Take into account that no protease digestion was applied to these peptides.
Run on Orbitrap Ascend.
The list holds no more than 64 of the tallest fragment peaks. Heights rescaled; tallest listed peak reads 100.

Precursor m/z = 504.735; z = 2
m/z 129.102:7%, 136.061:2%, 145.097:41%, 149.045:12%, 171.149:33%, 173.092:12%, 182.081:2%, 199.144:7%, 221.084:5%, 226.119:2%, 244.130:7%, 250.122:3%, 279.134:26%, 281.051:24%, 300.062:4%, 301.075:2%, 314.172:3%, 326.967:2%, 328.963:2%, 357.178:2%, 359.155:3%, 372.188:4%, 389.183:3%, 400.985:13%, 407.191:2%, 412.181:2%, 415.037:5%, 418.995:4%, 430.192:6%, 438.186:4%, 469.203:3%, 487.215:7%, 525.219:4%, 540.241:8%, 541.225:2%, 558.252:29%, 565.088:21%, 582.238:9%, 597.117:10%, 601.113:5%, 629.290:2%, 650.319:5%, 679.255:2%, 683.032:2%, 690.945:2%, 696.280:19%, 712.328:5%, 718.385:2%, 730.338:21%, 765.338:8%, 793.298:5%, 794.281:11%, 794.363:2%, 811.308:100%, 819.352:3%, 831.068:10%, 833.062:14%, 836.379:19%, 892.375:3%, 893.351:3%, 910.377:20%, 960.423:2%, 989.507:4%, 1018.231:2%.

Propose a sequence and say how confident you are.
1. TAADDKQPY: high

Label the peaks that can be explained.
* 145.097 = a2
* 173.092 = b2
* 182.081 = y1
* 226.119 = b3-H2O
* 244.130 = b3
* 279.134 = y2
* 359.155 = b4
* 372.188 = int. DKQ
* 389.183 = y3-H2O
* 407.191 = y3
* 430.192 = int. ADDK
* 487.215 = int. DDKQ
* 650.319 = y5
* 712.328 = b7-H2O
* 730.338 = b7
* 765.338 = y6
* 819.352 = y7-NH3
* 836.379 = y7
Another precursor seems to contribute: VVDNGSGMCK [z=2] - b2 199.144, y2 250.122, b3 314.172, y4 438.186, y5 525.219, y6 582.238, b7 629.290, y7 696.280, y8 811.308, y9 910.377